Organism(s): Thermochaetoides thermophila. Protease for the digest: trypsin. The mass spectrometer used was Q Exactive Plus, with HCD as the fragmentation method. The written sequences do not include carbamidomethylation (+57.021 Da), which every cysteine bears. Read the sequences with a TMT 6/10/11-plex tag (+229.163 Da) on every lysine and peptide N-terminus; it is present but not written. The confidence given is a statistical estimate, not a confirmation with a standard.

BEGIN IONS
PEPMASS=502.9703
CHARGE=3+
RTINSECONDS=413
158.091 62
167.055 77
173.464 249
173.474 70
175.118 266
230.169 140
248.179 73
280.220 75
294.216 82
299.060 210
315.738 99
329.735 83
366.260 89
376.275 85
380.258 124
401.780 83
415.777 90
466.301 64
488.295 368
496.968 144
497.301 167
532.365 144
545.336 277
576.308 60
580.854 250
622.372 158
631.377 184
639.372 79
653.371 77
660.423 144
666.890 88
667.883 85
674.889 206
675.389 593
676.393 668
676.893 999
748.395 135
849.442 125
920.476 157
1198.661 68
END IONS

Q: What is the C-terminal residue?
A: R, that is, arginine.

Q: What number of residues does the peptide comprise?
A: A total of 11 residues.

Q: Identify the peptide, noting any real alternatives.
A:
* KATATGTATAR, probability 0.99

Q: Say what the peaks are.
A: 158.091 is y1-NH3, 175.118 is y1, 230.169 is tag ion, 294.216 is b1++, 329.735 is b2++, 380.258 is b3++, 415.777 is b4++, 466.301 is b5++, 496.968 is parent-H2O+++, 497.301 is parent-H2O+++ M+1, 545.336 is b7++, 576.308 is y6, 580.854 is b8++, 622.372 is b9-H2O++, 631.377 is b9++, 666.890 is b10++, 748.395 is y8, 849.442 is y9, 920.476 is y10

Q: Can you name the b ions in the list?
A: b1, b2, b3, b4, b5, b7, b8, b9 and b10.

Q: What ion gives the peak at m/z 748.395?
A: m/z: 748.395 | Ion: y8 | Description: the last 8 residues (ATGTATAR), charge 1+

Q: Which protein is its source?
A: Threo-3-hydroxyaspartate ammonia-lyase-like protein (CTHT_0051690, G0SDG4, Chaetomium thermophilum), residues 214 to 224.

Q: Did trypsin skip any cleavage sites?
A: Yes; the enzyme missed 1, after K1.